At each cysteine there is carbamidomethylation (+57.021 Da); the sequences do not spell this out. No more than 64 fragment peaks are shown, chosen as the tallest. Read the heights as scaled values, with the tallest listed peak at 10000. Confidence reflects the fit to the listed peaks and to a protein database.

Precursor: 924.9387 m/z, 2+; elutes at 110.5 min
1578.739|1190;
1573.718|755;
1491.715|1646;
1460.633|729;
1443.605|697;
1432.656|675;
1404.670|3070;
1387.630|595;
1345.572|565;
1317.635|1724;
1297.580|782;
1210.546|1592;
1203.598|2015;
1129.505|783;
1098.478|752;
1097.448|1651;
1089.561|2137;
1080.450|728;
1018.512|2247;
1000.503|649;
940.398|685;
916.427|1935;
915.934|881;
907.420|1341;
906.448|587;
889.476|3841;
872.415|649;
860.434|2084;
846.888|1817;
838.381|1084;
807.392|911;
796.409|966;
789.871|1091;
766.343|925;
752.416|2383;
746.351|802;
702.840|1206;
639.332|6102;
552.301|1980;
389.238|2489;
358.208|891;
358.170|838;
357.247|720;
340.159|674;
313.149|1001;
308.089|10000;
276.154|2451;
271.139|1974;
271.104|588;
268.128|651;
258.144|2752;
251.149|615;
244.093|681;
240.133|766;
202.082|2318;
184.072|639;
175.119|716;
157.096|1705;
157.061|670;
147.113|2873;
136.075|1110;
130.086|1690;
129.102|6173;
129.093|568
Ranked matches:
  GVNSSSNNAEHISYLEK (99%)
Modifications: none
Formula: C77H121N23O30
Precursor error: -1.1 ppm
Backbone bonds with an ion: 15 of 16
Protein: Cell division cycle 5-like protein isoform X1 (cdc5l, A0AC58HMF3)
Location: 600-616
Protein's organism: Danio rerio
Neutral mass: 1847.863 Da
Explained peaks:
- a2, 129.102
- y1-17, 130.086
- immonium Y, 136.075
- y1, 147.113
- b2, 157.096
- NS-18 internal, 184.072
- NS internal, 202.082
- HI internal, 251.149
- y2-18, 258.144
- b3, 271.139
- y2, 276.154
- b4-18, 340.159
- b4, 358.170
- y3, 389.238
- y4, 552.301
- y5, 639.332
- y12^2+, 702.840
- y13^2+, 746.351
- y6, 752.416
- y14^2+, 789.871
- y15-17^2+, 838.381
- y15^2+, 846.888
- y7, 889.476
- parent-18^2+, 915.934
- parent-17^2+, 916.427
- y8-18, 1000.503
- y8, 1018.512
- y9, 1089.561
- b11, 1097.448
- y10, 1203.598
- b12, 1210.546
- b13, 1297.580
- y11, 1317.635
- y12, 1404.670
- b14-17, 1443.605
- b14, 1460.633
- y13, 1491.715
- b15, 1573.718
- y14, 1578.739

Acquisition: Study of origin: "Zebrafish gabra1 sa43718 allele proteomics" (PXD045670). The sample was obtained from Danio rerio. The sample: material: whole brain homogenate. The digestion used trypsin. Mass spectrometer used: Q Exactive.